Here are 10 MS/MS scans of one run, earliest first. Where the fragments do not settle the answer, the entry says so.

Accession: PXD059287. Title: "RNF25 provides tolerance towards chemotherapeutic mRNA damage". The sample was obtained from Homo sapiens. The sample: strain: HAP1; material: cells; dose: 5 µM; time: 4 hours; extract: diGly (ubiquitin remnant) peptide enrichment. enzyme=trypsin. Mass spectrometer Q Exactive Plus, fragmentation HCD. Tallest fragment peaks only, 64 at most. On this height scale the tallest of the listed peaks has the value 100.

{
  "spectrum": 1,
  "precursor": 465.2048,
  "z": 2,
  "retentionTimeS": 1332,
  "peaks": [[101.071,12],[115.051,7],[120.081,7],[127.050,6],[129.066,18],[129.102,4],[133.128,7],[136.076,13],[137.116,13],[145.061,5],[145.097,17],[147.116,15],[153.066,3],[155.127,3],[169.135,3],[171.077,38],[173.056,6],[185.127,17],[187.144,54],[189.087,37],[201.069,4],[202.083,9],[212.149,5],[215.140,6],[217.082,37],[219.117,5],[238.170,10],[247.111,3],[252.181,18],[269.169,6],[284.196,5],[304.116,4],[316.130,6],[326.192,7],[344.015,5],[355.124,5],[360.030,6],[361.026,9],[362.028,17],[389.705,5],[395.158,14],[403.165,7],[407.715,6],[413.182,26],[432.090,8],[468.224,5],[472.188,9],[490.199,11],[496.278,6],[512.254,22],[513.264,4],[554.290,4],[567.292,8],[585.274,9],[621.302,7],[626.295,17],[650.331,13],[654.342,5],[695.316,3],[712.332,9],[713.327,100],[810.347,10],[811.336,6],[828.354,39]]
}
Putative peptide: TDSNVC[+125.0477]R[+10.0083]
How sure: 0.90
Alternative assignments: none in contention
What each peak is:
- 185.127: y1
- 189.087: a2
- 217.082: b2
- 304.116: b3
- 413.182: y2
- 512.254: y3
- 626.295: y4
- 695.316: y5-H2O
- 713.327: y5
- 810.347: y6-H2O
- 828.354: y6

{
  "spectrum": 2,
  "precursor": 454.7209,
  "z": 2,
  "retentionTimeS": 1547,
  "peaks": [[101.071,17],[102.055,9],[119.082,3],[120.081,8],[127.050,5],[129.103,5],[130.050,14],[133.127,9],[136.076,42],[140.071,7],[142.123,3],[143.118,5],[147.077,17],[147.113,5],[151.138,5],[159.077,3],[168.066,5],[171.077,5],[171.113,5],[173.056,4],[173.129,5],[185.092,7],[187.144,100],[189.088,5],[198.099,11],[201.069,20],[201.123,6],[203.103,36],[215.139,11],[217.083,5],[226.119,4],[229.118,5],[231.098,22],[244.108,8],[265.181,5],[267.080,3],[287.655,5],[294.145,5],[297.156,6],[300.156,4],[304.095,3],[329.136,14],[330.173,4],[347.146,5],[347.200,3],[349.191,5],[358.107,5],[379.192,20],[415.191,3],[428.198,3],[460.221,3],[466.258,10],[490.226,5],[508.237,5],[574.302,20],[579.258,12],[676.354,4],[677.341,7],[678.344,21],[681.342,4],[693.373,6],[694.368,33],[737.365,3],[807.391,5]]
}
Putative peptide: TEVAEC[+125.0477]K[+4.0251]
How sure: 0.80
Alternative assignments: none in contention
What each peak is:
- 102.055: immonium E
- 133.127: y1-H2O
- 151.138: y1
- 203.103: a2
- 231.098: b2
- 379.192: y2
- 490.226: y3-H2O
- 508.237: y3
- 678.344: y5
- 807.391: y6

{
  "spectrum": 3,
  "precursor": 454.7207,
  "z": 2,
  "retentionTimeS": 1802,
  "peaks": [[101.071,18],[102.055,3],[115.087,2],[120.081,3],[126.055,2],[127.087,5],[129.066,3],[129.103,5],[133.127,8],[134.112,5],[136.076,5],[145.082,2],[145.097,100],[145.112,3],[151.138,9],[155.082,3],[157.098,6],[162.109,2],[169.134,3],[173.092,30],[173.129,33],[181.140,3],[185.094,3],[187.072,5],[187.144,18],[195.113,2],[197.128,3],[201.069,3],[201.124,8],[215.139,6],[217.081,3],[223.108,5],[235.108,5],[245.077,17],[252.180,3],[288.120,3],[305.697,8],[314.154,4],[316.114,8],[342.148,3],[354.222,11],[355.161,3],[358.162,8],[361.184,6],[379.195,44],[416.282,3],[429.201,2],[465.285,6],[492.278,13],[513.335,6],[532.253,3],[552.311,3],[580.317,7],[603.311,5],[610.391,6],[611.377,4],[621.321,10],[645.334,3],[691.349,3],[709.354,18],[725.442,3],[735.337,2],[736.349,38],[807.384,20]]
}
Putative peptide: TADEIC[+125.0477]K[+4.0251]
How sure: 0.90
Alternative assignments: none in contention
What each peak is:
- 102.055: immonium E
- 133.127: y1-H2O
- 134.112: y1-NH3
- 145.097: a2
- 151.138: y1
- 155.082: b2-H2O
- 173.092: b2
- 187.072: int(AD)
- 217.081: int(DE-CO)
- 245.077: int(DE)
- 288.120: b3
- 314.154: int(IC[+125.0477]-CO)
- 316.114: int(ADE)
- 342.148: int(IC[+125.0477])
- 358.162: int(DEI)
- 361.184: y2-H2O
- 379.195: y2
- 429.201: int(ADEI)
- 492.278: y3
- 603.311: y4-H2O
- 621.321: y4
- 736.349: y5
- 807.384: y6

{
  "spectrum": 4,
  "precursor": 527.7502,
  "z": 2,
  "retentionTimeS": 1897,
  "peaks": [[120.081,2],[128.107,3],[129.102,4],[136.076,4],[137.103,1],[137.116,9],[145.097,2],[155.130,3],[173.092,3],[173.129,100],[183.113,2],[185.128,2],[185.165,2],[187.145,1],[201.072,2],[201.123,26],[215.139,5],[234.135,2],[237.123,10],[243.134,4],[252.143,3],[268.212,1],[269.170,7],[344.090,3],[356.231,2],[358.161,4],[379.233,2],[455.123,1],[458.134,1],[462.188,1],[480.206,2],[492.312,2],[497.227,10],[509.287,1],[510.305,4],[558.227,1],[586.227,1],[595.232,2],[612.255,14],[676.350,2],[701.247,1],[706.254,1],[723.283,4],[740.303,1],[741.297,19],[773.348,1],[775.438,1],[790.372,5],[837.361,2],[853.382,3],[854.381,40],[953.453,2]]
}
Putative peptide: TVIEDC[+125.0477]NK[+8.0142]
How sure: 0.90
Alternative assignments: none in contention
What each peak is:
- 137.116: y1-H2O
- 155.130: y1
- 173.129: a2
- 183.113: b2-H2O
- 201.123: b2
- 215.139: int(IE-CO)
- 243.134: int(IE)
- 252.143: y2-NH3
- 269.170: y2
- 344.090: int(DC[+125.0477])
- 358.161: int(IED)
- 458.134: int(DC[+125.0477]N)
- 497.227: y3
- 595.232: y4-NH3
- 612.255: y4
- 723.283: y5-H2O
- 741.297: y5
- 837.361: y6-NH3
- 854.381: y6
- 953.453: y7

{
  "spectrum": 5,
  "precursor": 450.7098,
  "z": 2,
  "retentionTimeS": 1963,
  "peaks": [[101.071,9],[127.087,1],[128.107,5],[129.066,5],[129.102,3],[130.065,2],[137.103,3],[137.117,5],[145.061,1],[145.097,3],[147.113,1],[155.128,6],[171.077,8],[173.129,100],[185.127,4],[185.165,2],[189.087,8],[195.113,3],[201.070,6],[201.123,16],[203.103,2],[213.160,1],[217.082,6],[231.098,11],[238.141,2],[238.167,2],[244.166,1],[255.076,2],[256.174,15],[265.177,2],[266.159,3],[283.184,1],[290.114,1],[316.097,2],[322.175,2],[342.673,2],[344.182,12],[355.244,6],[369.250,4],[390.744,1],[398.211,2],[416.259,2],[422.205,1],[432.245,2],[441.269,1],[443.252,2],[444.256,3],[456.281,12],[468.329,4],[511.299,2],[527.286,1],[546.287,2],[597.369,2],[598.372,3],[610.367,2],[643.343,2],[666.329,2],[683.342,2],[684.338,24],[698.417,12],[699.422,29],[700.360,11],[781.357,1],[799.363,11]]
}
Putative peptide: TDC[+125.0477]SLAR[+10.0083]
How sure: 0.85
Alternative assignments: none in contention
What each peak is:
- 185.127: y1
- 189.087: a2
- 217.082: b2
- 342.673: y5 2+
- 369.250: y3
- 456.281: y4
- 666.329: y5-H2O
- 684.338: y5
- 781.357: y6-H2O
- 799.363: y6

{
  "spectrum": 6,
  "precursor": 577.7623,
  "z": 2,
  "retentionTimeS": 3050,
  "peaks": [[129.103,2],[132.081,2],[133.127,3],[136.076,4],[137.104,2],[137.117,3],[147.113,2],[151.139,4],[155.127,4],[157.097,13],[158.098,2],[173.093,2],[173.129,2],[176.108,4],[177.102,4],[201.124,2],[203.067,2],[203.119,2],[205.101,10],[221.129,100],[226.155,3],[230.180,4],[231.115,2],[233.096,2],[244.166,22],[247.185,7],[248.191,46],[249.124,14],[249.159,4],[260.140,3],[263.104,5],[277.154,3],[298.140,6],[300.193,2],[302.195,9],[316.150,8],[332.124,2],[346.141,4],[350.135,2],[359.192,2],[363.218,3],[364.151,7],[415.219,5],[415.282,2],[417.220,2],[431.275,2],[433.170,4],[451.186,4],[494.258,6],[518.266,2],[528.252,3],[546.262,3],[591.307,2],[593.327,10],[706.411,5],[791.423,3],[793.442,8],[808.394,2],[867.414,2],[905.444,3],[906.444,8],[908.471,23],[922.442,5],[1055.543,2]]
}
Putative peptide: TMNDFDYLK(+8.01)
How sure: 0.25
Alternative assignments: none in contention
What each peak is:
- 136.076: immonium Y
- 137.117: y1-H2O
- 155.127: y1
- 205.101: a2
- 233.096: b2
- 431.275: y3
- 808.394: y6
- 922.442: y7

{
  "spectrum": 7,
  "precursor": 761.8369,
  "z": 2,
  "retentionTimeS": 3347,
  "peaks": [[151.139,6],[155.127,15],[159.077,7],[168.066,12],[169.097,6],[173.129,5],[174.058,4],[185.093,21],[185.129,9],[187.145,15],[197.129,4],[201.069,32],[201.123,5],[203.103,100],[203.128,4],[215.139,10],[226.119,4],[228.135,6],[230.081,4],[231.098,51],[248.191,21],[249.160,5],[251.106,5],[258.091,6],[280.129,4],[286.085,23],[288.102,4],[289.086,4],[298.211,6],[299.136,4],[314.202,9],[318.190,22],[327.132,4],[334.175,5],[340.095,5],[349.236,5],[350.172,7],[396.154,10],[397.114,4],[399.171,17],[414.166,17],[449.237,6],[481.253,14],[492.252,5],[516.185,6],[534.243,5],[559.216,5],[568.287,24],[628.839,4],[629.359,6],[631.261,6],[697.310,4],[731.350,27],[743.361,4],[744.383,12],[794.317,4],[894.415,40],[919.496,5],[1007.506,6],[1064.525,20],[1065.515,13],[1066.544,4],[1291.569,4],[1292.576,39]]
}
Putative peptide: TEC[+125.0477]GLYYSYYK[+8.0142]
How sure: 0.90
Alternative assignments: none in contention
What each peak is:
- 155.127: y1
- 203.103: a2
- 231.098: b2
- 251.106: int(YS)
- 258.091: int(C[+125.0477]G-CO)
- 286.085: int(C[+125.0477]G)
- 318.190: y2
- 327.132: int(YY)
- 334.175: int(GLY)
- 396.154: int(YYS-H2O)
- 399.171: int(C[+125.0477]GL)
- 414.166: int(YYS)
- 481.253: y3
- 568.287: y4
- 731.350: y5
- 894.415: y6
- 1007.506: y7
- 1064.525: y8
- 1292.576: y9

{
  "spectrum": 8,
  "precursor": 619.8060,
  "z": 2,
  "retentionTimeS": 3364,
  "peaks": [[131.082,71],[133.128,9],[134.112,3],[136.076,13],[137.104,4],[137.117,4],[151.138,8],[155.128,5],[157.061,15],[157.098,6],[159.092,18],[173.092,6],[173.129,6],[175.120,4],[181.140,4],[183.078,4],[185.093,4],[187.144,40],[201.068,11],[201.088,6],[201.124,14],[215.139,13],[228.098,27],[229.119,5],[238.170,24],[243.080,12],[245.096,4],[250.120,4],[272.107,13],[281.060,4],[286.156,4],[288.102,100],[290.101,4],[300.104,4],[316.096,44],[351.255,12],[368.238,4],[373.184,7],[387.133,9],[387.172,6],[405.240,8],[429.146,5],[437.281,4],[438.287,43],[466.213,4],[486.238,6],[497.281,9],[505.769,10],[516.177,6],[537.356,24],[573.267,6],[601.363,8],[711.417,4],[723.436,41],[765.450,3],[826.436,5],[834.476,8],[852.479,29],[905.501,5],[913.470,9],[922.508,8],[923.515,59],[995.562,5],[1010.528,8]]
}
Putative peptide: SC[+125.0477]AEWVSLSK[+4.0251]
How sure: 0.90
Alternative assignments: none in contention
What each peak is:
- 133.128: y1-H2O
- 134.112: y1-NH3
- 151.138: y1
- 159.092: immonium W
- 173.092: int(AE-CO)
- 173.129: int(SL-CO)
- 183.078: int(AE-H2O)
- 201.088: int(AE)
- 201.124: int(SL)
- 238.170: y2
- 272.107: int(C[+125.0477]A-CO)
- 286.156: int(WV)
- 288.102: a2
- 300.104: int(C[+125.0477]A)
- 316.096: b2
- 351.255: y3
- 387.133: b3
- 429.146: int(C[+125.0477]AE)
- 438.287: y4
- 486.238: int(AEWV)
- 516.177: b4
- 537.356: y5
- 723.436: y6
- 852.479: y7
- 905.501: y8-H2O
- 923.515: y8

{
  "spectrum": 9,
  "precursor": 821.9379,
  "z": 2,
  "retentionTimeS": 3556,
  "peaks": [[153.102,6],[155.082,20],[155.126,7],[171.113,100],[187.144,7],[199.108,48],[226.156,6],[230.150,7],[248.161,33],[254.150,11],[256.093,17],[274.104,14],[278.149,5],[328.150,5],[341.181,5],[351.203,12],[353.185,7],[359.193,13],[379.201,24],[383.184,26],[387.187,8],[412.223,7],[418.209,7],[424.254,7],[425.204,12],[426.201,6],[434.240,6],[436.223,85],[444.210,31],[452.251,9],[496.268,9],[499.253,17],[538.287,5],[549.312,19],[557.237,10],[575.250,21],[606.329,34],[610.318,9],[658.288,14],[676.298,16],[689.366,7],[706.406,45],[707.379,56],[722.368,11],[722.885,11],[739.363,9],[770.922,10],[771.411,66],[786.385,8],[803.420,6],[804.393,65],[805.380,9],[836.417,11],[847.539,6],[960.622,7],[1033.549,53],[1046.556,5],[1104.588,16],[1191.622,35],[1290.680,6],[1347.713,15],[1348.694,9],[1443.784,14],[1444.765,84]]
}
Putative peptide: TPPGVSAPTEPLLC[+125.0477]K[+8.0142]
How sure: 0.90
Alternative assignments: none in contention
What each peak is:
- 155.082: int(PG)
- 155.126: y1
- 171.113: a2
- 199.108: b2
- 254.150: int(PGV)
- 278.149: b3-H2O
- 328.150: int(PTE)
- 341.181: int(PGVS)
- 351.203: int(PPGV)
- 353.185: b4
- 383.184: y2
- 412.223: int(PGVSA)
- 424.254: a5
- 425.204: int(PTEP)
- 434.240: b5-H2O
- 452.251: b5
- 496.268: y3
- 538.287: int(PTEPL)
- 610.318: b7
- 689.366: b8-H2O
- 706.406: y5
- 707.379: b8
- 722.885: y13 2+
- 771.411: y14 2+
- 1033.549: y8
- 1104.588: y9
- 1191.622: y10
- 1290.680: y11
- 1347.713: y12
- 1444.765: y13

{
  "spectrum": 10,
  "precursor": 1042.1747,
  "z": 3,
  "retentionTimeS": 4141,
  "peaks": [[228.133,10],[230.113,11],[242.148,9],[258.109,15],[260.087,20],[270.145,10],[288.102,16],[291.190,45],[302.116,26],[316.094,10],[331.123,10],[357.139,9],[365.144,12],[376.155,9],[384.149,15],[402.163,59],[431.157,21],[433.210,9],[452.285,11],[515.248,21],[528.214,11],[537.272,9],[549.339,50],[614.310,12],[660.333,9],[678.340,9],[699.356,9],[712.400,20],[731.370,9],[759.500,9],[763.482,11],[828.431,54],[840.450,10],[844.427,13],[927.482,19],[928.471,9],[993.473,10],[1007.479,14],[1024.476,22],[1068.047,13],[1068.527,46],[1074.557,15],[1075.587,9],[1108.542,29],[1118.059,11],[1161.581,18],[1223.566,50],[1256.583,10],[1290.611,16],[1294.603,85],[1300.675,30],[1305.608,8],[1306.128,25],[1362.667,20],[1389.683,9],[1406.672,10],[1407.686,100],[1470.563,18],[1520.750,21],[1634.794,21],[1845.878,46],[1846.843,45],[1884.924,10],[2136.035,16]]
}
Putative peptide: SGDAAIVEM[+15.9949]VPGK[+8.0142]PMC[+125.0477]VESFSQYPPLGR[+10.0083]
How sure: 0.90
Alternative assignments: none in contention
What each peak is:
- 242.148: y2
- 258.109: int(DAA)
- 260.087: b3
- 291.190: int(PGK[+8.0142])
- 331.123: b4
- 376.155: int(VEM[+15.9949])
- 384.149: b5-H2O
- 402.163: b5
- 452.285: y4
- 515.248: b6
- 549.339: y5
- 614.310: b7
- 712.400: y6
- 840.450: y7
- 927.482: y8
- 1068.527: y18 2+
- 1074.557: y9
- 1118.059: y19 2+
- 1161.581: y10
- 1290.611: y11
- 1305.608: y22 2+
- 1389.683: y12
- 1845.878: y15
- 2136.035: y18